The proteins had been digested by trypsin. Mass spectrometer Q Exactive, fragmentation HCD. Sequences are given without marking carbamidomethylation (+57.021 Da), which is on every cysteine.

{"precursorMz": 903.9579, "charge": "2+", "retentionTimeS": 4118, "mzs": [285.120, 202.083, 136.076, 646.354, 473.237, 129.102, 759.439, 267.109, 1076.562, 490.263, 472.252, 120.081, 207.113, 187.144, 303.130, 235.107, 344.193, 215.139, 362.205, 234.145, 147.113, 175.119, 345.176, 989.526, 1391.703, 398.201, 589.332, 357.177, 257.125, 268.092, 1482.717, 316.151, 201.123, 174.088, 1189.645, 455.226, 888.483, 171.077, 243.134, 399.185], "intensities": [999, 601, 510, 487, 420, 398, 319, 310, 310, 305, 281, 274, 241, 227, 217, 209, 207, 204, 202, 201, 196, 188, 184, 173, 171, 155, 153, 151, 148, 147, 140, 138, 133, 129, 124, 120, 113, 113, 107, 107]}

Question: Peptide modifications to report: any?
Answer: Modifications to report: none.

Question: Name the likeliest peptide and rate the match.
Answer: NSTLSDLSTELGVQQSK
Probability correct: 99%
Other contenders: none

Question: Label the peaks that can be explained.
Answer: 129.102 (y1-H2O); 147.113 (y1); 174.088 (a2); 187.144 (int. TL-CO); 201.123 (int. LS); 202.083 (b2); 215.139 (int. TL); 234.145 (y2); 243.134 (int. EL); 257.125 (int. QQ); 285.120 (b3-H2O); 303.130 (b3); 316.151 (int. LSD); 344.193 (y3-H2O); 345.176 (y3-NH3); 362.205 (y3); 398.201 (b4-H2O); 399.185 (b4-NH3); 472.252 (y4-H2O); 473.237 (y4-NH3); 490.263 (y4); 589.332 (y5); 646.354 (y6); 759.439 (y7); 888.483 (y8); 989.526 (y9); 1076.562 (y10); 1189.645 (y11); 1391.703 (y13)

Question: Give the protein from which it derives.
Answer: Uncharacterized protein (TDE_2293, Q73KC5), residues 53 to 69.